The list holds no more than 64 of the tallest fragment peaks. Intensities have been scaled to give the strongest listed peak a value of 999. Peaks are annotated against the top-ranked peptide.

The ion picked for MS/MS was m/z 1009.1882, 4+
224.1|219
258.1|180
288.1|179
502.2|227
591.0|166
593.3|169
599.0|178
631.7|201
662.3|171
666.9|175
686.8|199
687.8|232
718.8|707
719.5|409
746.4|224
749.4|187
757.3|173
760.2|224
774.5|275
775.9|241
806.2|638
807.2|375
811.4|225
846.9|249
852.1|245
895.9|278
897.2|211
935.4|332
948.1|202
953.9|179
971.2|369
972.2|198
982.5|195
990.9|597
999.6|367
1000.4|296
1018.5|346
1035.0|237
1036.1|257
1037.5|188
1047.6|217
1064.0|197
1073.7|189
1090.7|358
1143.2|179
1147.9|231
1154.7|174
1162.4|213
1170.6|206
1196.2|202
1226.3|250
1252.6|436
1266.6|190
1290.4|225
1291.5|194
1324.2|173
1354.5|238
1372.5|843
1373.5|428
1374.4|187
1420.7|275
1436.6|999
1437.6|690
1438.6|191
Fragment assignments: no assignments
Candidate: no confident match

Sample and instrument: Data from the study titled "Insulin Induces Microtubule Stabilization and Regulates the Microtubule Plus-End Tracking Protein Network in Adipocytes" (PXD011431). Species listed for the study: Rattus norvegicus and Mus musculus. The study asks how insulin regulates microtubules and the plus-end tracking protein network, centred on CLASP2 and G2L1, in 3T3-L1 adipocytes. Targeted phosphoproteomics of immunoprecipitated proteins in insulin-treated versus untreated cells, and G2L1 interactome studies, were done by gel-based LC-MS. Fragment tolerance: 0.5 m/z.